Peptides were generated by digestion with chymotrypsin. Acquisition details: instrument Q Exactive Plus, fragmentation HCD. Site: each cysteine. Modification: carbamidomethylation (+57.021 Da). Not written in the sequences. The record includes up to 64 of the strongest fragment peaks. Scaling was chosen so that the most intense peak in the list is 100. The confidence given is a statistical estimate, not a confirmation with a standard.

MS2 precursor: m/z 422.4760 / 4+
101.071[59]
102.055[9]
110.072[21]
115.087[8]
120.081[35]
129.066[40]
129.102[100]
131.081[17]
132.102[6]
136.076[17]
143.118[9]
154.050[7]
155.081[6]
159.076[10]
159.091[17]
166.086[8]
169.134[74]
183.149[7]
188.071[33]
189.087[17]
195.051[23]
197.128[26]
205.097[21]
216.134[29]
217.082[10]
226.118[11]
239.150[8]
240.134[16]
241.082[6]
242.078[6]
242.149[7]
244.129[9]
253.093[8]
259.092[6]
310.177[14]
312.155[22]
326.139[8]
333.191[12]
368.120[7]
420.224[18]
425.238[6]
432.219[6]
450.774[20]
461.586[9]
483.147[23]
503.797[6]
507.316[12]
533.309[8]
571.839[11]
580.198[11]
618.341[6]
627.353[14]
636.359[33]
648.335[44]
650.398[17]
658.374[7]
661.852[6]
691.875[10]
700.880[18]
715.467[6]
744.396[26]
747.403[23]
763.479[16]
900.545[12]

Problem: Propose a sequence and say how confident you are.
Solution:
1) GAASEEELHLSRKLF (prob. 0.99)

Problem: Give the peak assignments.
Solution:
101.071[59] a2
102.055[9] imm E
110.072[21] imm H
115.087[8] unknown
120.081[35] imm F
129.066[40] b2
129.102[100] unknown
131.081[17] unknown
132.102[6] unknown
136.076[17] unknown
143.118[9] unknown
154.050[7] unknown
155.081[6] unknown
159.076[10] unknown
159.091[17] unknown
166.086[8] y1
169.134[74] unknown
183.149[7] unknown
188.071[33] unknown
189.087[17] unknown
195.051[23] unknown
197.128[26] unknown
205.097[21] unknown
216.134[29] unknown
217.082[10] unknown
226.118[11] unknown
239.150[8] unknown
240.134[16] unknown
241.082[6] unknown
242.078[6] unknown
242.149[7] unknown
244.129[9] unknown
253.093[8] unknown
259.092[6] unknown
310.177[14] unknown
312.155[22] unknown
326.139[8] unknown
333.191[12] unknown
368.120[7] unknown
420.224[18] unknown
425.238[6] unknown
432.219[6] unknown
450.774[20] y7++
461.586[9] unknown
483.147[23] unknown
503.797[6] unknown
507.316[12] y8++
533.309[8] unknown
571.839[11] y9++
580.198[11] unknown
618.341[6] unknown
627.353[14] y10-H2O++
636.359[33] y10++
648.335[44] unknown
650.398[17] y5
658.374[7] unknown
661.852[6] unknown
691.875[10] y11-H2O++
700.880[18] y11++
715.467[6] unknown
744.396[26] y12++
747.403[23] unknown
763.479[16] y6
900.545[12] y7
Probably co-isolated: PVDLSKW [z=2] - b2 at 197.128, y1 at 205.097, b3 at 312.155, y2 at 333.191, y3 at 420.224, b4 at 425.238, y4 at 533.309, y5 at 648.335, y6 at 747.403